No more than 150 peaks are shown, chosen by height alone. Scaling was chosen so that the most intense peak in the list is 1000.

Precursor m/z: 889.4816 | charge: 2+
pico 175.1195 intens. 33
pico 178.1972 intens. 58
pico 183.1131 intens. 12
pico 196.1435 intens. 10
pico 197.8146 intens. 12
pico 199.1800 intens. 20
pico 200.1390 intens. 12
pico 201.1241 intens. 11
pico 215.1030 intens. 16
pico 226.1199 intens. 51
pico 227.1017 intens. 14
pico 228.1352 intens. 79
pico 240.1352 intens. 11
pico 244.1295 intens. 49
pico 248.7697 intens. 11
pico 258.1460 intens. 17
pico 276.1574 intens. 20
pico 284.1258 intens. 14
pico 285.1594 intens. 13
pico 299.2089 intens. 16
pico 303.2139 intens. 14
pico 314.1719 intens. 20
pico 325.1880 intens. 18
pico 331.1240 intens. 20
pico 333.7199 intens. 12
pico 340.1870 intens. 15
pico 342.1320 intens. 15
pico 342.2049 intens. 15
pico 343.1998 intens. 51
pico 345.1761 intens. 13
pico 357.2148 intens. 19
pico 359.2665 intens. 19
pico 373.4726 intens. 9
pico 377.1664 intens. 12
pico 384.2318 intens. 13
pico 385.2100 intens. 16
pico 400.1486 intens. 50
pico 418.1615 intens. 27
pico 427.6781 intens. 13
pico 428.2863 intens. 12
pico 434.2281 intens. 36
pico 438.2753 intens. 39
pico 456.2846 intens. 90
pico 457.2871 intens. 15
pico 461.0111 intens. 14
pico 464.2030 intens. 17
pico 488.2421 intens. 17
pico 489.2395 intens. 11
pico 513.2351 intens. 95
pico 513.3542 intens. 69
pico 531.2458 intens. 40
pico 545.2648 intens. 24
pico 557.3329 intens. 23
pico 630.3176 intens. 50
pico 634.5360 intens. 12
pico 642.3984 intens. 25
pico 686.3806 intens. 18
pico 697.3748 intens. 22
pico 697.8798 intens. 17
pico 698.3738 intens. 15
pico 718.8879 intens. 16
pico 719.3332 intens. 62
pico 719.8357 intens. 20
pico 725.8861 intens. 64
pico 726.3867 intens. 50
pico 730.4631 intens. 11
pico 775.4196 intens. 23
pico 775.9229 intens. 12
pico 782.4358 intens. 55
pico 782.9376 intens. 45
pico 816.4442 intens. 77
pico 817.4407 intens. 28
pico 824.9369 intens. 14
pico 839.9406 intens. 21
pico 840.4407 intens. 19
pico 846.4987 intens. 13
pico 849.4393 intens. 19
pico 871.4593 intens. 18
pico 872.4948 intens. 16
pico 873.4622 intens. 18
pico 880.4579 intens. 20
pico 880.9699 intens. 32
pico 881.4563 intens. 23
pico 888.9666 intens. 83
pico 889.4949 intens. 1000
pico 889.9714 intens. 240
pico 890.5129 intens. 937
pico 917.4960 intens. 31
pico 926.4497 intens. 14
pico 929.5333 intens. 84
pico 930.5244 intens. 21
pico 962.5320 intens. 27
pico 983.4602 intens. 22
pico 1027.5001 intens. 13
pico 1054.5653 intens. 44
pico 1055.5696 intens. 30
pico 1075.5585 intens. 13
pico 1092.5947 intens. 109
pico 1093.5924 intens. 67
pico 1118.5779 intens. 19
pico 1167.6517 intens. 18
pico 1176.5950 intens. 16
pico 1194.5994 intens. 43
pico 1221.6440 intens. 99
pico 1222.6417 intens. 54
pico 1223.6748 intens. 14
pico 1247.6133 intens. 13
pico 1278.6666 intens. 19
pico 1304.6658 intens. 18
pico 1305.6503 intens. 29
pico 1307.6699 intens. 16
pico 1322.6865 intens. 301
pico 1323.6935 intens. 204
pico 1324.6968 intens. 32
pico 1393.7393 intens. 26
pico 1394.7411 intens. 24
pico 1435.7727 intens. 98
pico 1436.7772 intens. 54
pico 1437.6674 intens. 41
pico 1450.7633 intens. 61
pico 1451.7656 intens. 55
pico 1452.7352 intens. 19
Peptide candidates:
* VDKITEYLC(+71.04)EPLRK, 90%
Formula: C79H132N20O24S
Intensity explained: 31%
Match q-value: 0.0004
Observed mass: 1776.949 Da
Annotation: 215.1030 b(2), 244.1295 internal-DK, 303.2139 y(2), 325.1880 b(3)-H2O, 340.1870 internal-EPL, 343.1998 b(3), 357.2148 internal-DKI, 428.2863 a(4), 438.2753 b(4)-H2O, 456.2846 b(4), 457.2871 b(4) iso1, 513.3542 y(4), 557.3329 b(5), 642.3984 y(5), 686.3806 b(6), 782.4358 y(12) 2+, 782.9376 y(12) 2+ iso1, 816.4442 y(6), 817.4407 y(6) iso1, 849.4393 b(7), 880.9699 parent-NH3 2+, 929.5333 y(7), 962.5320 b(8), 1075.5585 y(8)-NH3, 1092.5947 y(8), 1093.5924 y(8) iso1, 1221.6440 y(9), 1222.6417 y(9) iso1, 1247.6133 b(10)-H2O, 1304.6658 y(10)-H2O, 1305.6503 y(10)-NH3, 1322.6865 y(10), 1323.6935 y(10) iso1, 1324.6968 y(10) iso2, 1435.7727 y(11), 1436.7772 y(11) iso1

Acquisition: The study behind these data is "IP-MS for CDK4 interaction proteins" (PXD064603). Organism: Homo sapiens. Recorded for this sample: strain: HEK-293T; material: cells; genotype: Flag-CDK4 overexpression; treatment: anti-Flag immunoprecipitation; time: 48 h after transfection; extract: Flag M2-agarose pull-down, SDS-PAGE. Protease: trypsin. Spectra were acquired by HCD fragmentation; the instrument was Orbitrap Fusion Lumos.